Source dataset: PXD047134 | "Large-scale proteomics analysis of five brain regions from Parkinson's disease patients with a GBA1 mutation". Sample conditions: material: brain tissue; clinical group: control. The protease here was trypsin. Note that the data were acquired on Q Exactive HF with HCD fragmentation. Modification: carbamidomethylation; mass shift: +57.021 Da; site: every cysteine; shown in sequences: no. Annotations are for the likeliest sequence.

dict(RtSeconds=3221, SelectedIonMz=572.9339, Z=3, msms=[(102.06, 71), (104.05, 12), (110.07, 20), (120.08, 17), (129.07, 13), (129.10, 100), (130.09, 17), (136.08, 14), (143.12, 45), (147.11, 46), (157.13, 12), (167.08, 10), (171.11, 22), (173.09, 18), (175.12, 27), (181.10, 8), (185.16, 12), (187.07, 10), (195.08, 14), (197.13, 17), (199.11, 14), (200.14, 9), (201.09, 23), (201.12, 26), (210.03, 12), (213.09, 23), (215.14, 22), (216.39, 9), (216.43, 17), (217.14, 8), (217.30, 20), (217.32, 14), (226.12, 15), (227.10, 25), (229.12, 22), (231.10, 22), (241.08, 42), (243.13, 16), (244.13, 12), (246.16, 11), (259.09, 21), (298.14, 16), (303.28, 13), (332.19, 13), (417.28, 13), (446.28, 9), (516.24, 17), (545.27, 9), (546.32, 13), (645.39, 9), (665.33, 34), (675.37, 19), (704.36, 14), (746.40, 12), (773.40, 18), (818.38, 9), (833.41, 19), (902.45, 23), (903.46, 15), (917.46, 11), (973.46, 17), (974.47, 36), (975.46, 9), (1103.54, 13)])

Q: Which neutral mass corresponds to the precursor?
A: 1715.780 Da, i.e. (m/z − 1.00728) × 3.

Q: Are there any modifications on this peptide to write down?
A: No, none.

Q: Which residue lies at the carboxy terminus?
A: It is lysine (K).

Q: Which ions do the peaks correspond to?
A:
147.11 → y1 +K
417.28 → y4 +AAK
645.39 → y6 +EV
903.46 → y8 +EE
1103.54 → y10 +AE
665.33 → y12²⁺ +PE
259.09 → b2 +EE
129.10 → y1-H2O
130.09 → y1-NH3
241.08 → b2-H2O
102.06 → a1
231.10 → a2
298.14 → internal-PEA

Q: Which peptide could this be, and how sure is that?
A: EEEPEAEEEEVAAKK [0.98]

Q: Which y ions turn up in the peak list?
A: y1, y4, y6, y8, y10 and y12.

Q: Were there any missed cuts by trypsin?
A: The count is 1, after K14.

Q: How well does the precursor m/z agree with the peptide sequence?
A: The calculated m/z equals 572.9319; accordingly, the error equals +3.6 ppm.